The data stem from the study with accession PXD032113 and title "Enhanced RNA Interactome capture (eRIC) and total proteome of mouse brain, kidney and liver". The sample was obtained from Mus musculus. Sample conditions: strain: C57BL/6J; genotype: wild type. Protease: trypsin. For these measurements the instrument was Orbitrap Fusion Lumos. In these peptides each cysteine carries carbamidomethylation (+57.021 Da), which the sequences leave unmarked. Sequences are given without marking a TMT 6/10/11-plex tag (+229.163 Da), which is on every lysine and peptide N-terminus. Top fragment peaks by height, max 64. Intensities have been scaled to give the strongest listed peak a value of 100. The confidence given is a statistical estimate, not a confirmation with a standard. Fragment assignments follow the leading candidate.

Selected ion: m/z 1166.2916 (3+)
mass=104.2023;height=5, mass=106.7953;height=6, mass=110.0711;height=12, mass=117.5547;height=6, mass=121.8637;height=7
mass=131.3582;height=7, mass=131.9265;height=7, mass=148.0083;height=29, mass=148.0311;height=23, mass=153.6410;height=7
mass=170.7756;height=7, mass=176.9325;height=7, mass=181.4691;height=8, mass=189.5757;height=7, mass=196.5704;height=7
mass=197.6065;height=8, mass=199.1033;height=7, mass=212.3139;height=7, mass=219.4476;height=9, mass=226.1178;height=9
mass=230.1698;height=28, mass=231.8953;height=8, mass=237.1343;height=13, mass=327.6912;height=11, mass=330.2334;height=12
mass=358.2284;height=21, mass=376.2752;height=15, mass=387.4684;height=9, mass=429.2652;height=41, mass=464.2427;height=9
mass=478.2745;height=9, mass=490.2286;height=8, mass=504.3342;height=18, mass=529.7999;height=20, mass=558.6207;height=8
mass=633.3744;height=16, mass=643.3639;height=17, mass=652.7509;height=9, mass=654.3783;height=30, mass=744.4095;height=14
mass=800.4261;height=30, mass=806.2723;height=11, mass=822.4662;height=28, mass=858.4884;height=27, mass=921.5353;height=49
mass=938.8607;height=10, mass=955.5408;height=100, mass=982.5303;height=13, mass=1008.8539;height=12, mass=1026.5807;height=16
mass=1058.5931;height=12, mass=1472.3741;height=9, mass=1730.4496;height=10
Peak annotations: 955.5408 -> y6, 921.5353 -> b7, 429.2652 -> b2, 654.3783 -> b4, 800.4261 -> b13(2+), 230.1698 -> intact tag, 822.4662 -> b6, 858.4884 -> y5, 358.2284 -> b1, 529.7999 -> b8(2+), 504.3342 -> y2, 643.3639 -> b10(2+), 1026.5807 -> y7, 633.3744 -> y3, 376.2752 -> y1, 744.4095 -> y4-NH3, 982.5303 -> b17-H2O(2+), 237.1343 -> int. VH, 110.0711 -> Imm-H, 330.2334 -> a1, 1058.5931 -> b8, 226.1178 -> int. PQ, 478.2745 -> y6(2+)
Best hit: QAPQPAVHVQGQEPLTASM(+15.99)LAAAPPQEQK (0.65) or QAPQPAVHVQGQEP(+15.99)LTASMLAAAPPQEQK (0.35)
Same sequence; the site is what is uncertain.
Protein match: Polyadenylate-binding protein (Pabpc4, Q6PHQ9) | Species: Mus musculus